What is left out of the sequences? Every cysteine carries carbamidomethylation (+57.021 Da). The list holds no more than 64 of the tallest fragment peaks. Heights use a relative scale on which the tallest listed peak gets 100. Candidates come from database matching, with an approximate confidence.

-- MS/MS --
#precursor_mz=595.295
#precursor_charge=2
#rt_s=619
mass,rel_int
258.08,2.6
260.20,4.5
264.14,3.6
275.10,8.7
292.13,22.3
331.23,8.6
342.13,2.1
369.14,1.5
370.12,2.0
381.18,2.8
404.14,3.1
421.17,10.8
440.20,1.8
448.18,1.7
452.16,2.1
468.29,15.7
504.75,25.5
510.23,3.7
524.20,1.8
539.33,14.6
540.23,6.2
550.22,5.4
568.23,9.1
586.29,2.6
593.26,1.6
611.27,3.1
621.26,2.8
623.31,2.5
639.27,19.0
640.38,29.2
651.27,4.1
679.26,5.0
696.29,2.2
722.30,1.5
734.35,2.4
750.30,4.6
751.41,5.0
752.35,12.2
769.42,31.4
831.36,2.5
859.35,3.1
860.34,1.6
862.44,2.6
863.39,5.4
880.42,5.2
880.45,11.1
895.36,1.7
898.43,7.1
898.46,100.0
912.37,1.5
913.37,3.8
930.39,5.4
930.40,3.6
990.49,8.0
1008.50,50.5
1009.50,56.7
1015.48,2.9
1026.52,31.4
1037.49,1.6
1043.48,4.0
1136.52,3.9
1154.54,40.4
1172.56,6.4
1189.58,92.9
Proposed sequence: YQEETAHALK (prob. 99%)
PTMs: none | Formula: C52H80N14O18 | Bond coverage: 9 of 9 | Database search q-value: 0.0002 | Measured neutral mass: 1188.575 Da | Peptide ends: one end was not made by the enzyme | Order not fixed by the main ion series: none
Peak assignments:
y2	260.20
a2	264.14
b2-17	275.10
b2	292.13
y3	331.23
int. TAHA	381.18
b3-17	404.14
b3	421.17
y4	468.29
y9-18^2+	504.75
y5	539.33
b4	550.22
parent-18^2+	586.29
y6	640.38
b5	651.27
b6	722.30
y7-18	751.41
y7	769.42
a7	831.36
b7	859.35
y8-18	880.45
y8	898.46
b8-18	912.37
b8-17	913.37
b8	930.40
y9-18	1008.50
y9-17	1009.50
a9	1015.48
y9	1026.52
b9	1043.48
parent	1189.58

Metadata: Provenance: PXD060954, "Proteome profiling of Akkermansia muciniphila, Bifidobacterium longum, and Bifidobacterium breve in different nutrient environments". Organism(s): Akkermansia muciniphila ATCC BAA-835. Digestion was done with trypsin. The mass spectrometer was timsTOF Pro.